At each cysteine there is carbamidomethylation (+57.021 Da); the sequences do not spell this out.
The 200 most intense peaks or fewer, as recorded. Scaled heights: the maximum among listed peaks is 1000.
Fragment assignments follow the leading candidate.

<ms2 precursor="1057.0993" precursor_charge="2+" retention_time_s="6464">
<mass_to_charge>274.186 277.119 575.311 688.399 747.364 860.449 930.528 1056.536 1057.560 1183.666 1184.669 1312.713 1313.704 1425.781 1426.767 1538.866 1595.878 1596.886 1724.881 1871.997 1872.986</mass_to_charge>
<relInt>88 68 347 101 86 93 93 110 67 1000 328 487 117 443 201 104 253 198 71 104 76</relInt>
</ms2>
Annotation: 1183.666 y11 | 1312.713 y12 | 1425.781 y13 | 575.311 b5 | 1184.669 y11 isotope | 1595.878 y15 | 1596.886 y15 isotope | 1871.997 y17 | 1538.866 b14 | 688.399 b6 | 930.528 b8 | 860.449 y8 | 274.186 y2 | 747.364 y7 | 1872.986 y17 isotope | 277.119 int FE
Best hit: LKFEGLIEPIILGDATEVR (secure)
Mods: none
Formula: C97H161N23O29
Calculated monoisotopic mass: 2112.1831 Da
Error: +0.5 ppm
Intensity explained: 87%
Backbone bonds with an ion: 10 of 18
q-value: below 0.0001
Protein match: Phosphate acetyltransferase (pta, A0AAX1K515)
Protein positions: 38-56
Protein's organism: Streptococcus mutans

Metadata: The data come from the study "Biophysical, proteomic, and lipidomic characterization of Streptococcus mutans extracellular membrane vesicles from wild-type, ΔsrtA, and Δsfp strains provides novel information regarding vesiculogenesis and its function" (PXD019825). organism=Streptococcus mutans serotype C. Experimental condition: material: cytoplasmic membrane; medium: Terleckyj defined medium; genotype: srtA deletion. Protease used: trypsin. Source instrument: Q Exactive HF.